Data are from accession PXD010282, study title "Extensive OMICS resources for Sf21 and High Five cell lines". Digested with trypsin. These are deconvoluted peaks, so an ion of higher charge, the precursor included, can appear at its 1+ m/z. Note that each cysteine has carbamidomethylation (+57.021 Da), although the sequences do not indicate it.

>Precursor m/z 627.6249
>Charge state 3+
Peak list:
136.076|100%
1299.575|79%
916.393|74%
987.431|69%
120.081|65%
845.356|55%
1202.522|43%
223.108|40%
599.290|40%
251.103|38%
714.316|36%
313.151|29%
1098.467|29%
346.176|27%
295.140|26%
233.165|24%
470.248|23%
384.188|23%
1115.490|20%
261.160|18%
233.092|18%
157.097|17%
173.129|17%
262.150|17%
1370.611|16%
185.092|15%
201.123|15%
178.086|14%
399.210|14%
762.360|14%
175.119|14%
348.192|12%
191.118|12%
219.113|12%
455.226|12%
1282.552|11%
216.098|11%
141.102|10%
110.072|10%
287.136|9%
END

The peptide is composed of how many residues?
Length: 17 residues.

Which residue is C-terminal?
R, that is, arginine.

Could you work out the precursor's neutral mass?
That works out to 1879.853 Da: (m/z − 1.00728) × 3.

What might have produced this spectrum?
YSIFAPSQAAMDEAHSR [firm, 99%]

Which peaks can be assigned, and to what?
* 110.07 = imm H
* 120.08 = imm F
* 136.08 = imm Y
* 157.10 = internal-PS-CO
* 173.13 = internal-SI-CO
* 175.12 = y1
* 185.09 = internal-PS
* 191.12 = internal-FA-CO
* 201.12 = internal-SI
* 216.10 = internal-SQ
* 219.11 = internal-FA
* 223.11 = a2
* 233.09 = b2-H2O
* 233.17 = internal-IF-CO
* 251.10 = b2
* 261.16 = internal-IF
* 262.15 = y2
* 287.14 = internal-SQA
* 295.14 = internal-PSQ-H2O
* 313.15 = internal-PSQ
* 346.18 = b3-H2O
* 348.19 = internal-SIF
* 384.19 = internal-APSQ
* 399.21 = y3
* 455.23 = internal-PSQAA
* 470.25 = y4
* 599.29 = y5
* 714.32 = y6
* 845.36 = y7
* 916.39 = y8
* 987.43 = y9
* 1098.47 = y10-NH3
* 1115.49 = y10
* 1202.52 = y11
* 1299.58 = y12
* 1370.61 = y13

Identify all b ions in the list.
b2.

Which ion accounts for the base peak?
The signal at m/z 136.076 corresponds to imm Y, namely the immonium ion of tyrosine.

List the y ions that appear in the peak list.
y1, y2, y3, y4, y5, y6, y7, y8, y9, y10, y11, y12 and y13.